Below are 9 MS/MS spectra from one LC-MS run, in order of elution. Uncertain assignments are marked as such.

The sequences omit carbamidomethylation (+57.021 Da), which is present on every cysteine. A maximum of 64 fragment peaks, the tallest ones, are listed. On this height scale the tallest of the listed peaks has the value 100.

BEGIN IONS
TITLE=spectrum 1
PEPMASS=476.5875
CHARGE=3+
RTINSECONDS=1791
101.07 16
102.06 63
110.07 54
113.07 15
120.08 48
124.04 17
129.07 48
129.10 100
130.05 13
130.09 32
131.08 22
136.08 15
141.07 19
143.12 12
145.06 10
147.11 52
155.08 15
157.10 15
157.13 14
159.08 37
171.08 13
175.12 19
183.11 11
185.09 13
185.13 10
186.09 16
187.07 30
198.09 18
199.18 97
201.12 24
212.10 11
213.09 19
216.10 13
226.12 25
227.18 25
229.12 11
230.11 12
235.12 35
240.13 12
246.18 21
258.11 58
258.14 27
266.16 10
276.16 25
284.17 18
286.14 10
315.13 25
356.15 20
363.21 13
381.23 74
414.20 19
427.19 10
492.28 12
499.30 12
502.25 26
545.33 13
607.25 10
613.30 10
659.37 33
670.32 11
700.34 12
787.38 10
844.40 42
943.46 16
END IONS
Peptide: ASASGAPGAVNAEVVK
Reliability: confident, 99%
Not ruled out: nothing close
Interpreted peaks:
y1	147.11
y2	246.18
y5	545.33
y6	659.37
y10++	492.28
b2	159.08
b3	230.11
b9	670.32
y1-H2O	129.10
y1-NH3	130.09
b2-H2O	141.07
b3-H2O	212.10
b6-H2O	427.19
a2	131.08
imm. E	102.06

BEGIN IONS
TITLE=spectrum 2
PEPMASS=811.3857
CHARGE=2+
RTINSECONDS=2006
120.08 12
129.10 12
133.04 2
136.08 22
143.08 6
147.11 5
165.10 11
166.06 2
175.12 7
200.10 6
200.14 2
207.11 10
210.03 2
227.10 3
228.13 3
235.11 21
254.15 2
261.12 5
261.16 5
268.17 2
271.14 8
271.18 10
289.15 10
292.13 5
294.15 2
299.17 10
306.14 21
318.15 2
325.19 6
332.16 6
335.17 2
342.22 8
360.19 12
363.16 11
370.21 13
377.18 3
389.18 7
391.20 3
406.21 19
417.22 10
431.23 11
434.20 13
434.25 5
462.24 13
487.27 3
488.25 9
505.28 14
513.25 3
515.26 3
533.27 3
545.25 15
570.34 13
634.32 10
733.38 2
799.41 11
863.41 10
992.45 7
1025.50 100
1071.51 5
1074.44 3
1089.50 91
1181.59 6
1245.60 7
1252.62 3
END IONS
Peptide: YAAAGVPEGGDAVM(ox)AAR
Reliability: confident, 99%
Not ruled out: nothing close
Interpreted peaks:
y1	175.12
y9	863.41
y10	992.45
y11	1089.50
y11++	545.25
y13	1245.60
b2	235.11
b3	306.14
b4	377.18
b5	434.20
b6	533.27
y6-CH4SO	570.34
y9-CH4SO	799.41
y11-CH4SO	1025.50
y11-CH4SO++	513.25
y13-CH4SO	1181.59
y14-CH4SO	1252.62
b6-H2O	515.26
a2	207.11
a5	406.21
a6	505.28
internal-AAG	200.10
internal-AGV	228.13
internal-GVP	254.15
internal-AAAG	271.14
internal-AAGV	299.17
internal-AVM(ox)	318.15
internal-AGVP	325.19
imm. Y	136.08

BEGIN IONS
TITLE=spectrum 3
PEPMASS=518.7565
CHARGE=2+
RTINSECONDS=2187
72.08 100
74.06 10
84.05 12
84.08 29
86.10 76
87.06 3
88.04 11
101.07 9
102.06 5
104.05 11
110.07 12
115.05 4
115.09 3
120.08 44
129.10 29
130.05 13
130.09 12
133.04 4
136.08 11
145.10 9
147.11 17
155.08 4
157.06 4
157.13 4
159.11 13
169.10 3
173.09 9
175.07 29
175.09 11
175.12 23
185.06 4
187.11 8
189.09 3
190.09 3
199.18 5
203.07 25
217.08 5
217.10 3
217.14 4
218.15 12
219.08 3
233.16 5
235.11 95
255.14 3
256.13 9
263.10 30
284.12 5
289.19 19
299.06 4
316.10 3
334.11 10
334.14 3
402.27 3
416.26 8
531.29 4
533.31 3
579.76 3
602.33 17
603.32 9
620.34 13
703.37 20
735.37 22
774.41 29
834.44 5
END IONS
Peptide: DSVDSMIAAK
Reliability: confident, 99%
Not ruled out: nothing close
Interpreted peaks:
y1	147.11
y2	218.15
y3	289.19
y4	402.27
y5	533.31
y6	620.34
y7	735.37
y8	834.44
b2	203.07
y1-H2O	129.10
y1-NH3	130.09
y6-H2O	602.33
y6-NH3	603.32
b2-H2O	185.06
b3-H2O	284.12
a1	88.04
a2	175.07
internal-SV-CO	159.11
internal-SV-H2O	169.10
internal-SV	187.11
internal-SM	219.08
internal-DSM-H2O	316.10
internal-DSM	334.11
imm. V	72.08
imm. K-NH3	84.08
imm. L/I	86.10
imm. M	104.05

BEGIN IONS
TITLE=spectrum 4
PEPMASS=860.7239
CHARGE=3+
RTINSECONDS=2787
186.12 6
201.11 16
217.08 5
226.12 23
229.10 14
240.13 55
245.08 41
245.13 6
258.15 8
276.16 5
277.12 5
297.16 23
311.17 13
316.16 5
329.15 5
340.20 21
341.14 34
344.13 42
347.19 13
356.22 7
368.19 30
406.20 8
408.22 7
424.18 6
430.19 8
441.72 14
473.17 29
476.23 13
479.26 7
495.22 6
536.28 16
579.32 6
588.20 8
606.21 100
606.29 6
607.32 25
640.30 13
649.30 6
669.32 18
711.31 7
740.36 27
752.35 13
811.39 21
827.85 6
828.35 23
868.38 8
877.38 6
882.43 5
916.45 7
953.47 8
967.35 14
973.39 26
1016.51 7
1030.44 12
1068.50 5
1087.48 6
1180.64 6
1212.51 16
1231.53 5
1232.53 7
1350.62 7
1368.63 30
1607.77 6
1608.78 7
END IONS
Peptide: KDDAPAAAAAADATGAPAAPAAGAPMDED
Reliability: fairly confident, 90%
Not ruled out: nothing close
Interpreted peaks:
y5	606.21
y10	973.39
y13	1212.51
b4	430.19
b7	669.32
b8	740.36
b9	811.39
b9++	406.20
b10	882.43
b10++	441.72
b11	953.47
b12	1068.50
b15++	649.30
b16	1368.63
b19	1607.77
y2-H2O	245.08
y5-H2O	588.20
b2-H2O	226.12
b3-H2O	341.14
b15-H2O++	640.30
b16-H2O	1350.62
internal-PM-CO	201.11
internal-PM	229.10
internal-APA	240.13
internal-GAPA	297.16
internal-APAA	311.17
internal-AAAD	329.15
internal-PMD	344.13
internal-PAAGA	368.19
internal-PAAPA	408.22
internal-PMDE	473.17
internal-PAAPAA	479.26
b19 13C	1608.78

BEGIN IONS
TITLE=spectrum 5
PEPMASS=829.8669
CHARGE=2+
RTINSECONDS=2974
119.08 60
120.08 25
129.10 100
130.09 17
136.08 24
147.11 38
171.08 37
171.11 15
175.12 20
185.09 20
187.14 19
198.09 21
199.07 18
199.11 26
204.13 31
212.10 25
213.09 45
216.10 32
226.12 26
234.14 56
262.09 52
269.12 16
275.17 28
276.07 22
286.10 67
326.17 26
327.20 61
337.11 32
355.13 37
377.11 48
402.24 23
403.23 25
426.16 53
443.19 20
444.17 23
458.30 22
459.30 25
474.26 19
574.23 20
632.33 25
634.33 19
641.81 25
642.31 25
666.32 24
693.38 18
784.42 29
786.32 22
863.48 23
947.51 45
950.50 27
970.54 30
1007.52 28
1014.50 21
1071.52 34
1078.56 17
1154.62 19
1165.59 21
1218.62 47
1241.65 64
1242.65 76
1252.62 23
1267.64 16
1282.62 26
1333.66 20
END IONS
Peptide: TCDPNGPLM(ox)M(ox)YISK
Reliability: fairly confident, 90%
Not ruled out: nothing close
Interpreted peaks:
y1	147.11
y2	234.14
y8	1014.50
y9	1071.52
y11	1282.62
y11++	641.81
b2	262.09
b3	377.11
y1-H2O	129.10
y1-NH3	130.09
y8-CH4SO	950.50
y9-CH4SO	1007.52
y11-CH4SO	1218.62
imm. Y	136.08
y11++ 13C	642.31

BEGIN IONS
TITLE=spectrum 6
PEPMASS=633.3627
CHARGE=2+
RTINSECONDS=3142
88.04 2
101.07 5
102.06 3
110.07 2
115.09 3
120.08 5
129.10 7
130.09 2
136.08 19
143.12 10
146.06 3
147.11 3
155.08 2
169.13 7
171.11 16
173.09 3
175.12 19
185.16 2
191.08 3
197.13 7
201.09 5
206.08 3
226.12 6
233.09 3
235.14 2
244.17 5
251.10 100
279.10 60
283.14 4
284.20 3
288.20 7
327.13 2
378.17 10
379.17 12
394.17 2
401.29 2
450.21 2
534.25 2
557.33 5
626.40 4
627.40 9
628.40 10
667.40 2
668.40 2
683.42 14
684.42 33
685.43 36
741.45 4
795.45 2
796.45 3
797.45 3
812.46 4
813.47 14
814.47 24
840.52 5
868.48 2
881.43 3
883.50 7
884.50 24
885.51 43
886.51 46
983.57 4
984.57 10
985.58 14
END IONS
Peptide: NDPVVLAPEIAK
Reliability: leaning, 70%
Not ruled out: nothing close
Interpreted peaks:
y1	147.11
y5	557.33
y7	741.45
y8	840.52
b3	327.13
y1-H2O	129.10
y1-NH3	130.09
imm. D	88.04
imm. E	102.06

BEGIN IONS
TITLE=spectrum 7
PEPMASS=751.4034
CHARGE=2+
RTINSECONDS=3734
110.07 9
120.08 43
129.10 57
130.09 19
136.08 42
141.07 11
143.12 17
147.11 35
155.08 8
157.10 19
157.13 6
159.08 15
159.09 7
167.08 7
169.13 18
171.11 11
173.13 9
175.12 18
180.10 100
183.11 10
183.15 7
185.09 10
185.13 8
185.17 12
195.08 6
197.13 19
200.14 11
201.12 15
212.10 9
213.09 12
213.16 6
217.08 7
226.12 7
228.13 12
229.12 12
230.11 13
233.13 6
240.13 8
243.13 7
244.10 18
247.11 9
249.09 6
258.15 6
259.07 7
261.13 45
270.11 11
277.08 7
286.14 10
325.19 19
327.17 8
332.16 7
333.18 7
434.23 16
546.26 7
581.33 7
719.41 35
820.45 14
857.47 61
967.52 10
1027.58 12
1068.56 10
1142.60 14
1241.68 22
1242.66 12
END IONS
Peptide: LM(ox)VDGLPVQVTGEK
Reliability: confident, 99%
Not ruled out: nothing close
Interpreted peaks:
y1	147.11
y3	333.18
y4	434.23
y8	857.47
y10	1027.58
y11	1142.60
y12	1241.68
b2	261.13
y1-H2O	129.10
y1-NH3	130.09
y2-H2O	258.15
b2-CH4SO	197.13
b6-CH4SO	581.33
a2	233.13
internal-DGL	286.14
internal-PVQ	325.19

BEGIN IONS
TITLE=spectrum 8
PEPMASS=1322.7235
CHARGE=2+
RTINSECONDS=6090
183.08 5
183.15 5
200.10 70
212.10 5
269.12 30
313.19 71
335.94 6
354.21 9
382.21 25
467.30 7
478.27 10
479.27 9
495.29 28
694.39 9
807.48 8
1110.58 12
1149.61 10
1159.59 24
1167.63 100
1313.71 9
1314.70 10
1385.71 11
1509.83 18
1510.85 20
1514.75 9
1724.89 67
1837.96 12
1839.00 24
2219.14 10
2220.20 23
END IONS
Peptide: AQLIPGNILPLESMPPGTVVNQVEK
Reliability: fairly confident, 90%
Not ruled out: nothing close
Interpreted peaks:
y11	1167.63
y13	1385.71
y14	1514.75
y16	1724.89
y17	1837.96
b2	200.10
b3	313.19
b7	694.39
b8	807.48
y11-H2O	1149.61
b2-NH3	183.08
p-H2O++	1313.71
internal-PGN	269.12
internal-IPGN	382.21
internal-PGNIL	495.29

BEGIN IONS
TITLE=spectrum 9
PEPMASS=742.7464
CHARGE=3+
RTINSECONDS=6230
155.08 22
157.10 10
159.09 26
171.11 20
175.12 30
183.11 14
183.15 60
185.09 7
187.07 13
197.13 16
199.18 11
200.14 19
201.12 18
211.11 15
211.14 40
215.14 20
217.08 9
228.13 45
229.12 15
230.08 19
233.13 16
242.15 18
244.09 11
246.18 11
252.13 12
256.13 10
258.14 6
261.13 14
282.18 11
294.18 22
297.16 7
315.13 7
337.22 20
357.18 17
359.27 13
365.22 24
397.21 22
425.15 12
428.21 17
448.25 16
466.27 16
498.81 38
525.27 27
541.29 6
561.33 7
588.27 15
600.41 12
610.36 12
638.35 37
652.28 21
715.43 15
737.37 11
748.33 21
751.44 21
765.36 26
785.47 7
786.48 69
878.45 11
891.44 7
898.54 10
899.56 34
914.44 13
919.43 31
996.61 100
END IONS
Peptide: LNNYM(ox)LPGPLTPLADQILVK
Reliability: confident, 99%
Not ruled out: nothing close
Interpreted peaks:
y2	246.18
y3	359.27
y5	600.41
y6	715.43
y7	786.48
y8	899.56
y9	996.61
y9++	498.81
b2	228.13
b5	652.28
b6	765.36
b8	919.43
b2-NH3	211.11
a2	200.14
a6	737.37
a8	891.44
internal-PGP	252.13
internal-PLA	282.18
internal-ADQ	315.13
internal-DQI	357.18
internal-LPGP	365.22
internal-PLAD	397.21
internal-NYM(ox)	425.15
internal-LADQ	428.21
internal-PGPLT	466.27
internal-PLADQ	525.27
internal-PLADQI	638.35

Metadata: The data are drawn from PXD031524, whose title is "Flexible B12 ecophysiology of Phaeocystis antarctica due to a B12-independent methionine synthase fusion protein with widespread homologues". The origin of the sample is Phaeocystis antarctica. Proteolytic enzyme: trypsin. The experiment used Q Exactive as its mass spectrometer.